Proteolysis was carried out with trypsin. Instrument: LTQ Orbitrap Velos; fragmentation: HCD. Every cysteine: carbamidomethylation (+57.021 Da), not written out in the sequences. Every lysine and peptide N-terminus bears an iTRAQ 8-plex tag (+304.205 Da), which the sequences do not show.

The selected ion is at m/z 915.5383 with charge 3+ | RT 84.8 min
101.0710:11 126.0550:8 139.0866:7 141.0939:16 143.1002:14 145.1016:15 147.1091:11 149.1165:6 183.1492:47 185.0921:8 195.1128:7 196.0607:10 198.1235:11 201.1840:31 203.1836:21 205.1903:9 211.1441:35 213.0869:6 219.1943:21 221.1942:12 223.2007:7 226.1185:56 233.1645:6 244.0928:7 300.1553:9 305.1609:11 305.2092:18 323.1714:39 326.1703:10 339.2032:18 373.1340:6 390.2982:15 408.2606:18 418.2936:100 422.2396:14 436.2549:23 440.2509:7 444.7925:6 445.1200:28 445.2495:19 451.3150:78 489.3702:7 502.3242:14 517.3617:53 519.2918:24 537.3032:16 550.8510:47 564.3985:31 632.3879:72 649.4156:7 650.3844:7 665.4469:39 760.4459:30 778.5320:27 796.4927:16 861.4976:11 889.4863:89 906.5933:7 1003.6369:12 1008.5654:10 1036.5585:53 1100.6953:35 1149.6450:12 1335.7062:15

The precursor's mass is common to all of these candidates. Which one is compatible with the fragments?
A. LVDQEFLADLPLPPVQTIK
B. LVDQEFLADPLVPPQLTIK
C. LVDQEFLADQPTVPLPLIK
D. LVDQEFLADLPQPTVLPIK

LVDQEFLADPLVPPQLTIK, option B.

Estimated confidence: 0.99
Fragment assignments: 101.07 is imm(Q), 183.15 is int. PL-28, 185.09 is int. DP-28, 195.11 is int. PP, 198.12 is int. PQ-28, 211.14 is int. PL, 213.09 is int. DP, 226.12 is int. PQ, 244.09 is int. DQ, 300.16 is int. LAD, 305.21 is intact tag, 323.17 is int. PPQ, 326.17 is int. DPL, 339.20 is int. PQL, 373.13 is int. DQE, 390.30 is a1, 418.29 is b1, 422.24 is int. VPPQ, 436.25 is int. PPQL, 440.25 is int. PQLT, 444.79 is y5-18(2+), 451.32 is y1, 489.37 is a2, 502.32 is y6(2+), 517.36 is b2, 537.30 is int. PPQLT, 550.85 is y7(2+), 564.40 is y2, 632.39 is b3, 650.38 is int. PPQLTI, 665.45 is y3, 760.45 is b4, 778.53 is y4, 861.50 is a5, 889.49 is b5, 906.59 is y5, 1003.64 is y6, 1008.57 is a6, 1036.56 is b6, 1100.70 is y7, 1149.65 is b7, 1335.71 is b9